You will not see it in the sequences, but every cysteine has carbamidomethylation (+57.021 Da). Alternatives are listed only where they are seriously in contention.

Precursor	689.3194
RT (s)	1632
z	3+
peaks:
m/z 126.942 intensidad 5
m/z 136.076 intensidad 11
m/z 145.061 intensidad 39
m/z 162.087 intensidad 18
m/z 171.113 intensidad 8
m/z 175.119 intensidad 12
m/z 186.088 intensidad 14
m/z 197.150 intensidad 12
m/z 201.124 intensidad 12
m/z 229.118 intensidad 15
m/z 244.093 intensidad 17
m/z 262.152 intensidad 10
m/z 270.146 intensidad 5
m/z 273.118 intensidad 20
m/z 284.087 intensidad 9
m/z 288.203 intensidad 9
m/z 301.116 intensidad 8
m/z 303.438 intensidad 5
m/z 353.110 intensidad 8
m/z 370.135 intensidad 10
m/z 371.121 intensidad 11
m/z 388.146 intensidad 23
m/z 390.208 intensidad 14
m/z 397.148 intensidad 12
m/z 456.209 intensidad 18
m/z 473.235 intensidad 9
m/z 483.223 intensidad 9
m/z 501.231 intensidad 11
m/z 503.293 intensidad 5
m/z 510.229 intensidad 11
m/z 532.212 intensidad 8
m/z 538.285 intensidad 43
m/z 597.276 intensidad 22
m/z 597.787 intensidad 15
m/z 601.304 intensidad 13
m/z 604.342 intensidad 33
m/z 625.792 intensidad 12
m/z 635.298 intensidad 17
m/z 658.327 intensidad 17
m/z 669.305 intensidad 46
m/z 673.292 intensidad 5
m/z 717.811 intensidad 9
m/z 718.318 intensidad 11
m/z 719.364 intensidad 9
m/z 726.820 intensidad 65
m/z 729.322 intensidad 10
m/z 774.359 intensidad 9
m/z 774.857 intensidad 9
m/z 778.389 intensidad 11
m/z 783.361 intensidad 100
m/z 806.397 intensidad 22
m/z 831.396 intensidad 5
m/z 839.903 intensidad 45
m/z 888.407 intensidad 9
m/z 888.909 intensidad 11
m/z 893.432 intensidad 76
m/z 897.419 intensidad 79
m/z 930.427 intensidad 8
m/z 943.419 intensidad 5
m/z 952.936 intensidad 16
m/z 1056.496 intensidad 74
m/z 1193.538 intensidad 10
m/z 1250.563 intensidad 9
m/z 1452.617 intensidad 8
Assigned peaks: 175.119 = y1 +R | 262.152 = y2 +S | 390.208 = y3 +Q | 503.293 = y4 +I | 604.342 = y5 +T | 719.364 = y6 +D | 806.397 = y7 +S | 893.432 = y8 +S | 1056.496 = y9 +Y | 1193.538 = y10 +H | 597.276 = y10(2+) | 1250.563 = y11 +G | 625.792 = y11(2+) | 669.305 = y12(2+) +S | 1452.617 = y13 +D | 726.820 = y13(2+) | 783.361 = y14(2+) +L | 839.903 = y15(2+) +L | 897.419 = y16(2+) +D | 145.061 = b2 +SG | 273.118 = b3 +Q | 388.146 = b4 +D | 501.231 = b5 +L | 717.811 = y13-18(2+) | 718.318 = y13-17(2+) | 774.359 = y14-18(2+) | 774.857 = y14-17(2+) | 831.396 = y15-17(2+) | 888.407 = y16-18(2+) | 888.909 = y16-17(2+) | 952.936 = y17-17(2+) | 370.135 = b4-18 | 371.121 = b4-17 | 483.223 = b5-18 | 473.235 = a5 | 186.088 = internal GQ | 201.124 = internal DL-28 | 229.118 = internal DL | 244.093 = internal QD | 301.116 = internal GQD | 397.148 = internal DSGH | 136.076 = immonium Y
Possible peptides:
1. SGQDLLDSGHYSSDTIQSR (confidence 0.99)
Theoretical neutral mass: 2064.9348 Da
Mass error: +0.7 ppm
Bonds covered: 17 of 18
Precursor neutral mass: 2064.936 Da
Residues the ladder does not order: S1-G2

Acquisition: The peptides result from digestion with trypsin. Peptides were fragmented with HCD.